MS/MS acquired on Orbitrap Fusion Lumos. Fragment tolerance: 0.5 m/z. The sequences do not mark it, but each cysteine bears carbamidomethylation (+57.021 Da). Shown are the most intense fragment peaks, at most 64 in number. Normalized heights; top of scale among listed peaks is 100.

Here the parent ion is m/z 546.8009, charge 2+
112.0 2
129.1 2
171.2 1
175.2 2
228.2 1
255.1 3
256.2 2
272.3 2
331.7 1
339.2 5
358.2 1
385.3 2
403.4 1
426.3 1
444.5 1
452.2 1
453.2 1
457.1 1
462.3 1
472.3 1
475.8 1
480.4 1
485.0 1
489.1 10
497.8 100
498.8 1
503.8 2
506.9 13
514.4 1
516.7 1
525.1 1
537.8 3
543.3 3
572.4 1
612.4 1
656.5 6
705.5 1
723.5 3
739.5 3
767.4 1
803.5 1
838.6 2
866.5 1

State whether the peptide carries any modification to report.
Yes, this peptide has phosphorylation on T3.

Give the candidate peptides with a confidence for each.
RVT[Phospho]IASLPR
Match confidence: firm, 99%

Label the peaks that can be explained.
543.3 -> y5 | 656.5 -> y6 | 255.1 -> y2-NH3 | 739.5 -> y7-H3PO4 | 339.2 -> b3-H3PO4 | 723.5 -> b7-H3PO4 | 497.8 -> p-H3PO4 2+ | 537.8 -> p-H2O 2+

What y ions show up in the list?
y5 and y6.

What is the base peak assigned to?
The ion p-H3PO4 2+ gives the peak at m/z 497.8; it corresponds to the whole peptide after loss of phosphoric acid.